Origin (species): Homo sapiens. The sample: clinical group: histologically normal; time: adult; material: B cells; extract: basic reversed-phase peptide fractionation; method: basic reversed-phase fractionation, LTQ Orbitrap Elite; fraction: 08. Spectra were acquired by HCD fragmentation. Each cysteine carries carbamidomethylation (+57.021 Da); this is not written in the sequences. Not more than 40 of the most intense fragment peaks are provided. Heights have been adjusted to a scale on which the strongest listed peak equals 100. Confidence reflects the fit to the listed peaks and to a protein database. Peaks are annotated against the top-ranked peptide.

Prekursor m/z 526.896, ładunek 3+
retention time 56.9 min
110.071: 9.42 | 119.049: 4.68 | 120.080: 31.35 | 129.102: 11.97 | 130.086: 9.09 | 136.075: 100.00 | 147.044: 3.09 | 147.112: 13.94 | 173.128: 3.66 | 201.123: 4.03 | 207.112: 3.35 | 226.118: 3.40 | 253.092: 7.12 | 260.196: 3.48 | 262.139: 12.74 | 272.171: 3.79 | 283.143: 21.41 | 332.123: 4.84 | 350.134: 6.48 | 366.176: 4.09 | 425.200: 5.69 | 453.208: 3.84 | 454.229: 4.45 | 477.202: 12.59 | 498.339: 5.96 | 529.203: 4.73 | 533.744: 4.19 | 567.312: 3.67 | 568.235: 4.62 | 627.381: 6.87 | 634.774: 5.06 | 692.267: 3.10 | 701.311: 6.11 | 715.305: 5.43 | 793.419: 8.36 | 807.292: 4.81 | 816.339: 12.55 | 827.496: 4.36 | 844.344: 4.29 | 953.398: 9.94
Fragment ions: 147.112 = y1 +K; 262.139 = y2 +D; 425.200 = y3 +Y; 701.311 = y5 +FE; 816.339 = y6 +D; 953.398 = y7 +H; 477.202 = y7++; 533.744 = y8++ +I; 634.774 = y10++ +SD; 129.102 = y1-H2O; 130.086 = y1-NH3; 283.143 = a2; 253.092 = HD internal; 332.123 = FSD-H2O internal; 350.134 = FSD internal; 366.176 = DIH internal; 453.208 = SDIH internal; 529.203 = HDFE internal; 110.071 = imm H; 120.080 = imm F; 136.075 = imm Y
Interpretation: YFSDIHDFEYDK (confidence 99%)
Formula: C74H95N15O24 | Share of listed intensity explained: 78% | Cleavages seen: 8 of 11 | Source protein: Phosphoinositide 3-kinase regulatory subunit 4 (PIK3R4, Q99570) | Observed mass: 1577.666 Da